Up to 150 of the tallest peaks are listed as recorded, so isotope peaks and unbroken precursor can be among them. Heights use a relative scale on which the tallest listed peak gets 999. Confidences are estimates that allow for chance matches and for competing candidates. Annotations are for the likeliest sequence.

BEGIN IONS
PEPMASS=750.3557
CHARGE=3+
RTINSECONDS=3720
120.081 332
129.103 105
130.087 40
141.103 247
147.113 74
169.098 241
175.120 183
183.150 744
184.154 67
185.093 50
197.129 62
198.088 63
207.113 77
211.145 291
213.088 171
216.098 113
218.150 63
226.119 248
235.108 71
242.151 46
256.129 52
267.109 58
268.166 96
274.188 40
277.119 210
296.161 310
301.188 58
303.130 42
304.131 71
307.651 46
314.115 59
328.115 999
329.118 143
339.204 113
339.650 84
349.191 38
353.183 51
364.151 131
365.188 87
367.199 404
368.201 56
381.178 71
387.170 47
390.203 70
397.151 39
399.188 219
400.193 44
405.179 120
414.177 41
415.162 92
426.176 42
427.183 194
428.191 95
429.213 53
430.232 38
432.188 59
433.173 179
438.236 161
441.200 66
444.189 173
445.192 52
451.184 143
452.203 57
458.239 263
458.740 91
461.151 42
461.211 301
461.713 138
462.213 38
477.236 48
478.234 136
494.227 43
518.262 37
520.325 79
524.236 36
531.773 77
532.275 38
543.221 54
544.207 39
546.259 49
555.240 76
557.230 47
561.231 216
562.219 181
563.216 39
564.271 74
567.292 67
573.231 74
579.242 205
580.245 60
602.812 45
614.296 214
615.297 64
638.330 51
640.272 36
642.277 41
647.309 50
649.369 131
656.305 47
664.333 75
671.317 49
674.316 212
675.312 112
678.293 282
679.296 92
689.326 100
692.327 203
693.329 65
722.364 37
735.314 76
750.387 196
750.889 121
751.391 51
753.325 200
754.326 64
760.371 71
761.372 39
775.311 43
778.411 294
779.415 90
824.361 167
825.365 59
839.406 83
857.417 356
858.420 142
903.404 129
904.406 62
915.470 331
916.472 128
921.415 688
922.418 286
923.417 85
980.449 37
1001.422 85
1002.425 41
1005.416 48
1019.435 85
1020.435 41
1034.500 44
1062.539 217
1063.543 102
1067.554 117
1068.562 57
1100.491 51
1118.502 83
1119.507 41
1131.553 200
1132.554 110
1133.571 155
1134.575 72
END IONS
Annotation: y1 = 147.113; y2 = 218.150; y3 = 349.191; y4 = 478.234; y6 = 753.325; y7 = 824.361; y8 = 921.415; y8++ = 461.211; y9 = 1034.500; y10 = 1131.553; b2 = 216.098; b3 = 303.130; b5 = 579.242; b6 = 692.327; b9 = 1019.435; b10 = 1118.502; y1-H2O = 129.103; y1-NH3 = 130.087; y5-H2O = 678.293; y5-H2O++ = 339.650; y6-H2O = 735.314; y8-H2O = 903.404; y8-H2O++ = 452.203; b2-H2O = 198.088; b4-H2O = 432.188; b4-NH3 = 433.173; b5-H2O = 561.231; b5-NH3 = 562.219; b6-H2O = 674.316; b9-H2O = 1001.422; b10-H2O = 1100.491; a6 = 664.333; internal PAG = 226.119; internal PDD = 328.115; internal LPAG = 339.204; internal SFE = 364.151; internal FEI = 390.203; internal PDDV = 427.183; internal IPDD = 441.200; internal PAGW(+31.99) = 444.189; internal SSFE = 451.184; internal SFEI = 477.236; internal PDDVP = 524.236; internal PAGW(+31.99)E = 573.231; imm(F) = 120.081; internal PDD M+1 = 329.118; internal PAGW(+31.99) M+1 = 445.192; y8++ M+1 = 461.713; y8++ M+2 = 462.213; b5 M+1 = 580.245; y5-H2O M+1 = 679.296; b6 M+1 = 693.329; y6 M+1 = 754.326; y7 M+1 = 825.365; y8-H2O M+1 = 904.406; y8 M+1 = 922.418; y8 M+2 = 923.417; b9-H2O M+1 = 1002.425; b9 M+1 = 1020.435; b10 M+1 = 1119.507; y10 M+1 = 1132.554
Suggested sequence: QSSFEIPDDVPLPAGW(+31.99)EMAK, probability 60%; else QSSFEIPDDVPLPAGWEM(+31.99)AK, probability 25%
Source protein: Transcriptional coactivator YAP1 (YAP1, P46937) | Location: 162-181 | Organism: Homo sapiens | Measured neutral mass: 2248.045 Da

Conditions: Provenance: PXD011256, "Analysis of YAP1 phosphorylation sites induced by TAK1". The sample analysed here came from Homo sapiens. Recorded for this sample: strain: HEK293T; material: cells; genotype: Flag-YAP with HA-TAK1 kinase-dead overexpression; extract: anti-Flag immunoprecipitate (YAP). Proteins were subjected to digestion with trypsin. The spectra come from LTQ Orbitrap Elite, and fragmentation was by HCD.